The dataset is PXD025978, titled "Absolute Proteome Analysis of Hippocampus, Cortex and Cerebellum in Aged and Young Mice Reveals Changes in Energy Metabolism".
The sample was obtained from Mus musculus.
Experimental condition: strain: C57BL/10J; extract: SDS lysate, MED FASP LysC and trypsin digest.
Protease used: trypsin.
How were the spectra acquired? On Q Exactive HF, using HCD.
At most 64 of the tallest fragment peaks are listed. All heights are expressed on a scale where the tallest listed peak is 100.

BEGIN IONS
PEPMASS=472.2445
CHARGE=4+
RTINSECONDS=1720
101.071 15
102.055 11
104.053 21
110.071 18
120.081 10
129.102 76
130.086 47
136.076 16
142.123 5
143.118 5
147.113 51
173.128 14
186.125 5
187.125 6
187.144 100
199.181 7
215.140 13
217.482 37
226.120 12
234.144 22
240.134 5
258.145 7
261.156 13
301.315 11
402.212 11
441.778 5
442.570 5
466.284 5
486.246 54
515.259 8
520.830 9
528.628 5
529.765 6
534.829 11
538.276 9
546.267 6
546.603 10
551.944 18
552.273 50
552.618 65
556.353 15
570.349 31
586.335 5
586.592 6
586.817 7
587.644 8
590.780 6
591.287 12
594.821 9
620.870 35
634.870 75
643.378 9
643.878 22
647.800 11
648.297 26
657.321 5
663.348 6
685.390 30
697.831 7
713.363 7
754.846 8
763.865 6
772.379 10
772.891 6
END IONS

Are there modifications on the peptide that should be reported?
None.

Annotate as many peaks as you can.
147.113 y1 +K, 261.156 y2 +N, 538.276 y9^2, 594.821 y10^2 +L, 663.348 y11^2 +H, 442.570 y11^3, 486.246 y12^3 +M, 772.379 y13^2 +S, 515.259 y13^3, 215.140 b2 +TI, 763.865 b13^2, 129.102 y1-H2O, 130.086 y1-NH3, 529.765 y9-NH3^2, 187.144 a2, 101.071 imm(Q), 102.055 imm(E), 104.053 imm(M), 110.071 imm(H)

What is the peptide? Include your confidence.
1) TIQSMHLQRSTENVNK: 99%

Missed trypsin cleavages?
The enzyme failed to cut after R9, giving a count of 1.

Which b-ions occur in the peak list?
b2 and b13.